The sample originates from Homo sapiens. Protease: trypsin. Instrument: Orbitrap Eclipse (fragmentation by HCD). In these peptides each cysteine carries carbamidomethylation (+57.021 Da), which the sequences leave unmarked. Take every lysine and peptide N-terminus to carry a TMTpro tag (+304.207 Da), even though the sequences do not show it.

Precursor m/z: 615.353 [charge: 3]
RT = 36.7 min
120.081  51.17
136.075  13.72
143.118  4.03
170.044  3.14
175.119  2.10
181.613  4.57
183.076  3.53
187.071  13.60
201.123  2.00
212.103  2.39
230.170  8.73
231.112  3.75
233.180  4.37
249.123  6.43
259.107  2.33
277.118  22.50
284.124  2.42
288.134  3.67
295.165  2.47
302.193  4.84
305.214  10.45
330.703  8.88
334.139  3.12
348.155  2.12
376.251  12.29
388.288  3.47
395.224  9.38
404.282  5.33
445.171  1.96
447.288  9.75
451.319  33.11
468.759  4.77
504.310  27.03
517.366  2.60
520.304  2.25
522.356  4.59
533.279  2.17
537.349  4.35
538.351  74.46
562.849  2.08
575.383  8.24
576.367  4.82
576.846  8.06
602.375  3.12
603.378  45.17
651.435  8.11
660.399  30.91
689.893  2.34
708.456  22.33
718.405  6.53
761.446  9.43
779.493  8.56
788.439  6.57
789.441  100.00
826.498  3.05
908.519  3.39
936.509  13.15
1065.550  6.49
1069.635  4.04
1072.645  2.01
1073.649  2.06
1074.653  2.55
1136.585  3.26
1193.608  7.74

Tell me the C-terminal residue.
K, that is, lysine.

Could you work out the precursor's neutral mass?
Result 1843.037 Da; calc: (m/z − 1.00728) × 3.

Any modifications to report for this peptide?
No, none.

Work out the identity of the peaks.
m/z 789.441: b6
m/z 538.351: y2
m/z 120.081: immonium F
m/z 603.378: b4
m/z 451.319: y1
m/z 660.399: b5
m/z 504.310: b3
m/z 277.118: EF internal
m/z 708.456: y4
m/z 187.071: GE internal
m/z 936.509: b7
m/z 376.251: b1
m/z 305.214: whole tag
m/z 447.288: b2
m/z 761.446: a6
m/z 779.493: y5
m/z 575.383: a4
m/z 651.435: y3
m/z 1193.608: b10
m/z 1065.550: b8
m/z 249.123: EF-CO internal
m/z 908.519: a7
m/z 1136.585: b9
m/z 334.139: GEF internal
m/z 259.107: EF-H2O internal
m/z 348.155: FEA internal
m/z 201.123: IS internal

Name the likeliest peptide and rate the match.
AAGVGEFEAGISK
Confidence in the match: secure, 99%
Competing matches: none in contention

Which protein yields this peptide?
Elongation factor 1-alpha 1 (EEF1A1, P68104), residues 117 to 129; it is shared, with other genes numbering 2.

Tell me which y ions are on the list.
y1, y2, y3, y4 and y5.

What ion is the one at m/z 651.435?
m/z 651.435 is y3: the last 3 residues (ISK), charge 1+.